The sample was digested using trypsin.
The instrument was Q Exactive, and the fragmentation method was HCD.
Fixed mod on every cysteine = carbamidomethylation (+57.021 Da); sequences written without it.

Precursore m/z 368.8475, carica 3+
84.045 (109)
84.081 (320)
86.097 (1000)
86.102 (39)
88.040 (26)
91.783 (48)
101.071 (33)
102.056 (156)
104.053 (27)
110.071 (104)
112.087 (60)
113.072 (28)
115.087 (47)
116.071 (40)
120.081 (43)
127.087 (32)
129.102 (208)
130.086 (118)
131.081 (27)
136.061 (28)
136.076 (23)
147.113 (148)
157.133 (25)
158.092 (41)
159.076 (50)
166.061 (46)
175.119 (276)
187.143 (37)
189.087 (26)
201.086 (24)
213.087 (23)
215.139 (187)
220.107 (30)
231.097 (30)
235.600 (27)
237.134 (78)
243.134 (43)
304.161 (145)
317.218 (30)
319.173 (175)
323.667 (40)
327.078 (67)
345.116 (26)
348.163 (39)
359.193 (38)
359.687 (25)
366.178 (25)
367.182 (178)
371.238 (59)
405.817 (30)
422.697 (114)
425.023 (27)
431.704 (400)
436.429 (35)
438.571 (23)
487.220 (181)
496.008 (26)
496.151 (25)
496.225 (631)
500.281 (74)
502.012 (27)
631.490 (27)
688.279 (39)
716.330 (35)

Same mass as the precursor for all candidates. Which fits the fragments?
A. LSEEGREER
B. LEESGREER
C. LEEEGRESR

B, peptide LEESGREER.

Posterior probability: 99%
Annotated peaks:
84.045 imm(E-H2O)
86.097 imm(L/I)
102.056 imm(E)
112.087 imm(R-NH3)
158.092 y_1-NH3
175.119 y_1
215.139 a_2
243.134 b_2
304.161 y_2
323.667 y_5²⁺
367.182 y_6²⁺
422.697 y_7-H2O²⁺
431.704 y_7²⁺
487.220 y_8-H2O²⁺
496.225 y_8²⁺
716.330 y_6-NH3